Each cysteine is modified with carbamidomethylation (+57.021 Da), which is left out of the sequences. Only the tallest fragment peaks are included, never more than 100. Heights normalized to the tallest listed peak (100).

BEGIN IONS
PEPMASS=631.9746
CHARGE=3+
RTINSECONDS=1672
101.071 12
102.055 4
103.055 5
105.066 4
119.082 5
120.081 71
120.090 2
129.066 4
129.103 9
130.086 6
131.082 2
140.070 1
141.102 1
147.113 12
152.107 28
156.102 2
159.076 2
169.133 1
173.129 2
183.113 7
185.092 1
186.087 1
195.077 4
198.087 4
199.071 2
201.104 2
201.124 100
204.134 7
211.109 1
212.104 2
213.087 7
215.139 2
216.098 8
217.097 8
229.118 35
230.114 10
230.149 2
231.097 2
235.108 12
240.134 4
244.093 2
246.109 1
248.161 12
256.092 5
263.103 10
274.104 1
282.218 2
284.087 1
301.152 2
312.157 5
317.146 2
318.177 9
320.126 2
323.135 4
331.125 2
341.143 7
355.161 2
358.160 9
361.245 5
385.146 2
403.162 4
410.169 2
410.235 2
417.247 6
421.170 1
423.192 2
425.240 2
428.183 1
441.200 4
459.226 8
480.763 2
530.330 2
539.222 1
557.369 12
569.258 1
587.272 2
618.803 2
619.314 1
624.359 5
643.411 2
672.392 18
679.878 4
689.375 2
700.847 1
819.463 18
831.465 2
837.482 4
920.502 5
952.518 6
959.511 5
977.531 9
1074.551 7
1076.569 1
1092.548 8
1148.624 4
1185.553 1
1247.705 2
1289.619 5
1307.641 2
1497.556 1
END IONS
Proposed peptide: DLETQSQDGTFDK[Crotonyl]LTK (firm)
Elemental formula: C81H128N20O32
Theoretical neutral mass: 1892.9004 Da
Intensity explained: 71%
Bonds covered: 12 of 15
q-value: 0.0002
From protein: Small ribosomal subunit protein uS2 (rpsB, P0A7V2)
Protein positions: 116-131
Species: Escherichia coli
Neutral mass: 1892.902 Da
Fragment matches: 101.07 -> immonium Q, 102.06 -> immonium E, 120.08 -> immonium F, 129.10 -> y1-H2O, 130.09 -> y1-NH3, 131.08 -> int(GT-CO), 147.11 -> y1, 159.08 -> int(GT), 198.09 -> int(QS-H2O), 201.12 -> a2, 211.11 -> b2-H2O, 212.10 -> int(TQ-H2O), 213.09 -> int(ET-H2O), 215.14 -> int(LT), 216.10 -> int(QS), 229.12 -> b2, 230.11 -> int(TQ), 230.15 -> y2-H2O, 231.10 -> int(ET), 235.11 -> int(FD-CO), 244.09 -> int(QD), 248.16 -> y2, 256.09 -> int(DGT-H2O), 263.10 -> int(FD), 274.10 -> int(DGT), 312.16 -> int(DK[Crotonyl]), 317.15 -> int(TQS), 331.13 -> int(SQD), 358.16 -> b3, 361.25 -> y3, 410.24 -> y6++, 421.17 -> int(DGTF), 425.24 -> int(DK[Crotonyl]L), 441.20 -> b4-H2O, 459.23 -> int(FDK[Crotonyl]), 557.37 -> y4, 569.26 -> b5-H2O, 587.27 -> b5, 672.39 -> y5, 819.46 -> y6, 920.50 -> y7, 959.51 -> y8-H2O, 977.53 -> y8, 1074.55 -> y9-H2O, 1092.55 -> y9, 1307.64 -> y11

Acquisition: The biological source of the sample is Escherichia coli. Sample conditions: material: whole-cell protein; genotype: wild type; extract: crotonyl-lysine peptide enrichment. Peptides were produced with trypsin as the protease. Acquisition: HCD on Q Exactive.